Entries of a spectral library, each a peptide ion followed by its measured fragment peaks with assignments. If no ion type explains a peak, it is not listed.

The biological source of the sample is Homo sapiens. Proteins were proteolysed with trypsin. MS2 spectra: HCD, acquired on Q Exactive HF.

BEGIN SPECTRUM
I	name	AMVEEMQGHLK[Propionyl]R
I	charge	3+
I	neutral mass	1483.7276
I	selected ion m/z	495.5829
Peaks
104.054 (19.7) "imm(M)"
175.091 (100.0) "a(2)"
175.119 (38.1) "y(1)"
203.086 (44.5) "b(2)"
358.163 (24.5) "int VEE"
359.241 (20.3) "y(2)"
389.225 (13.6) "y(6)-NH3^2"
397.734 (8.9) "y(6)^2"
463.258 (25.6) "y(7)^2"
472.326 (28.9) "y(3)"
518.774 (12.7) "y(8)-H2O^2"
527.778 (22.6) "y(8)^2"
583.296 (29.4) "y(9)-H2O^2"
592.300 (48.2) "y(9)^2"
609.383 (23.5) "y(4)"
641.838 (36.1) "y(10)^2"
666.407 (70.9) "y(5)"
777.442 (12.7) "y(6)-NH3"
794.467 (40.8) "y(6)"
925.506 (24.9) "y(7)"
1054.547 (26.3) "y(8)"
1183.593 (7.4) "y(9)"
END SPECTRUM
How sure: high, 90%

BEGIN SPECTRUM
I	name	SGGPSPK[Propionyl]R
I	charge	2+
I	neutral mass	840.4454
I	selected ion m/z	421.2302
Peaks
60.045 (18.2) "a(1)"
70.066 (62.5) "imm(P)"
117.067 (14.1) "a(2)"
127.087 (26.0) "int GP-CO"
145.061 (34.9) "b(2)"
155.082 (19.1) "int GP"
157.097 (11.8) "int PS-CO"
175.120 (23.8) "y(1)"
184.072 (2.5) "b(3)-H2O"
185.093 (19.4) "int PS"
202.083 (17.4) "b(3)"
224.103 (3.7) "int GPS-H2O"
242.114 (15.2) "int GPS"
263.162 (44.3) "y(4)-H2O^2"
272.170 (10.9) "y(4)^2"
281.126 (2.7) "b(4)-H2O"
282.181 (2.4) "int PK[Propionyl]"
299.136 (3.5) "b(4)"
311.687 (4.1) "y(5)-H2O^2"
320.693 (97.5) "y(5)^2"
340.200 (7.0) "y(6)-H2O^2"
349.204 (17.0) "y(6)^2"
359.241 (2.6) "y(2)"
368.709 (5.5) "y(7)-H2O^2"
377.716 (2.9) "y(7)^2"
412.228 (2.1) "precursor-H2O^2"
439.269 (3.5) "y(3)-NH3"
456.294 (100.0) "y(3)"
525.312 (3.8) "y(4)-H2O"
543.327 (51.1) "y(4)"
640.378 (30.5) "y(5)"
697.401 (13.3) "y(6)"
754.419 (3.0) "y(7)"
END SPECTRUM
How sure: high, 90%

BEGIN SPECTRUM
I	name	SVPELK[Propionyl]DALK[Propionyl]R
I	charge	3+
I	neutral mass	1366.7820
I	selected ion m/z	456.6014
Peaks
159.113 (100.0) "a(2)"
175.120 (20.4) "y(1)"
187.108 (22.6) "b(2)"
199.108 (19.5) "int PE-CO"
227.103 (41.7) "int PE"
298.213 (7.0) "int LK[Propionyl]"
340.188 (13.6) "int PEL"
342.215 (7.0) "y(2)-NH3"
359.242 (30.7) "y(2)"
472.327 (24.1) "y(3)"
543.364 (25.9) "y(4)"
591.348 (15.3) "y(9)^2"
639.340 (19.1) "int PELK[Propionyl]D"
658.393 (57.2) "y(5)"
842.513 (17.4) "y(6)"
955.594 (24.2) "y(7)"
1084.643 (12.4) "y(8)"
END SPECTRUM
How sure: high, 90%